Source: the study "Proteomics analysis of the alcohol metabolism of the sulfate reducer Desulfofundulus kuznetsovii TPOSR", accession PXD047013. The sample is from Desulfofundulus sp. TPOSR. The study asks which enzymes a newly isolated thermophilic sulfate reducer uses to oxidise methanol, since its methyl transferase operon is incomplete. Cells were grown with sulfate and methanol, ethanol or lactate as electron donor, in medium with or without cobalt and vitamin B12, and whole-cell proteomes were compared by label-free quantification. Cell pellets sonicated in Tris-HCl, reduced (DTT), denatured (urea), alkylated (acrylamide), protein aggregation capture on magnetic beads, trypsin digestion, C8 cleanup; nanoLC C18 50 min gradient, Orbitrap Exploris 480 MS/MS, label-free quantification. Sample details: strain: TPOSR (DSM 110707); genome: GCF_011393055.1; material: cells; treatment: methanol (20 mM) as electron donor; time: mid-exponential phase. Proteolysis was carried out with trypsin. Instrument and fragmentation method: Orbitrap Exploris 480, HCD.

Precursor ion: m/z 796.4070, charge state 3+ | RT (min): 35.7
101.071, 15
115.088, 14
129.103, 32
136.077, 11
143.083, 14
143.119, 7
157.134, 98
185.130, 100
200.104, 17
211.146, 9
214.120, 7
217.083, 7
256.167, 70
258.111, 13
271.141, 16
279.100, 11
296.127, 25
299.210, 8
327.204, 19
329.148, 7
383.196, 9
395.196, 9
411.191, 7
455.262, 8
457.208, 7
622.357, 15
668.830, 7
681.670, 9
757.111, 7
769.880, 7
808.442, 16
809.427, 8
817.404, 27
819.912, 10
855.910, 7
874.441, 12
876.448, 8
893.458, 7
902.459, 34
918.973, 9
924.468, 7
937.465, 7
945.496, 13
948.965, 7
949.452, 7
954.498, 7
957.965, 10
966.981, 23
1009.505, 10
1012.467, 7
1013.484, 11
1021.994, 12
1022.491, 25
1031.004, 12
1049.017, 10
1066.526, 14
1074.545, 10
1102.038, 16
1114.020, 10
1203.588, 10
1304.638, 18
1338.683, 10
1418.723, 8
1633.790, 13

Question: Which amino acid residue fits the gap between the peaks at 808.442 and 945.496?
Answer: Peak-to-peak difference 137.054; matches histidine (H), residue mass 137.059.

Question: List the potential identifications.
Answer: ALAAQEGISELTEEHWKVVNY, 99%

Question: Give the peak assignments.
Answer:
imm(Q)	101.071
int. AA-CO	115.088
imm(Y)	136.077
int. AA	143.083
a2+	157.134
b2+	185.130
int. AQ	200.104
int. VN	214.120
int. SE	217.083
b3+	256.167
int. QE	258.111
int. AAQ	271.141
y2-NH3+	279.100
y2+	296.127
a4+	299.210
b4+	327.204
int. AQE	329.148
y3+	395.196
b5+	455.262
y5+	622.357
y6+	808.442
y13++	817.404
y15-H2O++	893.458
y15++	902.459
y7+	945.496
y16-H2O++	957.965
y16++	966.981
y17-H2O++	1021.994
y17-NH3++	1022.491
y17++	1031.004
y18++	1066.526
y8+	1074.545
y19++	1102.038
y9+	1203.588
y10+	1304.638
y13+	1633.790

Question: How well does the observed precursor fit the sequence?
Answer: The computed m/z is 796.4008; the error is therefore +7.8 ppm.

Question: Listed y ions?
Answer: y2, y3, y5, y6, y7, y8, y9, y10, y13, y15, y16, y17, y18 and y19.